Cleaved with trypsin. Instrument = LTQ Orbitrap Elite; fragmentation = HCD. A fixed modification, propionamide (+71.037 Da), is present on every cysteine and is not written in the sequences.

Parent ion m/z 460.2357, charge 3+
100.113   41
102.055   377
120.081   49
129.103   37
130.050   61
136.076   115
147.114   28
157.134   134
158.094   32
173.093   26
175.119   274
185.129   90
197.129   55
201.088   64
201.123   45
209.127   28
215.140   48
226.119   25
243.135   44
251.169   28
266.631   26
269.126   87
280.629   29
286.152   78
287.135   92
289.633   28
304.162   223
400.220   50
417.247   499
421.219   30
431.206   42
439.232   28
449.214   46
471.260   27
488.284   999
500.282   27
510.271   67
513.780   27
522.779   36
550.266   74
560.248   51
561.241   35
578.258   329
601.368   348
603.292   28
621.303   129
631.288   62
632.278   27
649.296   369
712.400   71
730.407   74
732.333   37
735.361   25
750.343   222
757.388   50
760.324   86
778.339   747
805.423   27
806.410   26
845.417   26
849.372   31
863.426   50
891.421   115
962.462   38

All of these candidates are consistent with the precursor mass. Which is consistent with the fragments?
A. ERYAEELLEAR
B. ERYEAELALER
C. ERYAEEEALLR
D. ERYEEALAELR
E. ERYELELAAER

Candidate B: ERYEAELALER. Ion matches (b and y): 9 for A, 15 for B, 7 for C, 12 for D and 6 for E.

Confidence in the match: confident, 99%
Peak labels: {"y1": 175.119, "y2": 304.162, "y3": 417.247, "y3++": 209.127, "y4": 488.284, "y5": 601.368, "y6": 730.407, "b2": 286.152, "b3": 449.214, "b4": 578.258, "b4++": 289.633, "b5": 649.296, "b6": 778.339, "b7": 891.421, "b8": 962.462, "y1-NH3": 158.094, "y2-NH3": 287.135, "y3-NH3": 400.220, "y4-NH3": 471.260, "y6-H2O": 712.400, "b2-NH3": 269.126, "b3-H2O": 431.206, "b4-H2O": 560.248, "b4-H2O++": 280.629, "b5-H2O": 631.288, "b6-H2O": 760.324, "a1": 102.055, "a3": 421.219, "a4": 550.266, "a5": 621.303, "a6": 750.343, "a7": 863.426, "int(LA-CO)": 157.134, "int(EA-CO)": 173.093, "int(LA)": 185.129, "int(EA)": 201.088, "int(EL-CO)": 215.140, "int(EL)": 243.135, "imm. Y": 136.076}